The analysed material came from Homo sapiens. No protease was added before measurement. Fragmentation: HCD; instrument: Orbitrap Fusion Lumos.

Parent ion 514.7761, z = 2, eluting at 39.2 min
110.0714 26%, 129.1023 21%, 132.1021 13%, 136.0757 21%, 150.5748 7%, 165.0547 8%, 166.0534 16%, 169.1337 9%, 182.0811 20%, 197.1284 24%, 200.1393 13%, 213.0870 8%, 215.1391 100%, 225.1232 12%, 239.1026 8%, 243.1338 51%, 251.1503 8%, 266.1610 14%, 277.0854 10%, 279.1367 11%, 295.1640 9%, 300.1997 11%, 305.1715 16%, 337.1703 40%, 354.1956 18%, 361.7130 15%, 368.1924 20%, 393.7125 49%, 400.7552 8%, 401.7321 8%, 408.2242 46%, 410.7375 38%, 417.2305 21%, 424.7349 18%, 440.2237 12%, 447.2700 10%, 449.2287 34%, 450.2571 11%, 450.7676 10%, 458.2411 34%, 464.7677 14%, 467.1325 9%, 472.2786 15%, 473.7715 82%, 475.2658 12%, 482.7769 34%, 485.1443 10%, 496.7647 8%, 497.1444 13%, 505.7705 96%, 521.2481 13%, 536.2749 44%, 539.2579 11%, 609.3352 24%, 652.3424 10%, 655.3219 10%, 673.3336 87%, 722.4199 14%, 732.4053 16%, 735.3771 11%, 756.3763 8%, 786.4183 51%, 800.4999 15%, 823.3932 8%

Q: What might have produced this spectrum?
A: ELLHKEM[Oxidation]L (confidence 0.99)

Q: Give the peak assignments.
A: 110.0714 [H immonium] | 132.1021 [y1] | 215.1391 [a2] | 225.1232 [b2-H2O] | 243.1338 [b2] | 251.1503 [internal LH] | 266.1610 [internal HK] | 277.0854 [internal EM[Oxidation]] | 279.1367 [y2] | 305.1715 [y5-CH4SO²⁺] | 337.1703 [y5²⁺] | 361.7130 [y6-CH4SO²⁺] | 393.7125 [y6²⁺] | 440.2237 [b7-H2O²⁺] | 449.2287 [b7²⁺] | 450.2571 [y7²⁺] | 472.2786 [y4-CH4SO] | 475.2658 [b4-H2O] | 482.7769 [prec-CH4SO²⁺] | 505.7705 [prec-H2O²⁺] | 536.2749 [y4] | 609.3352 [y5-CH4SO] | 655.3219 [y5-H2O] | 673.3336 [y5] | 722.4199 [y6-CH4SO] | 732.4053 [b6-H2O] | 786.4183 [y6]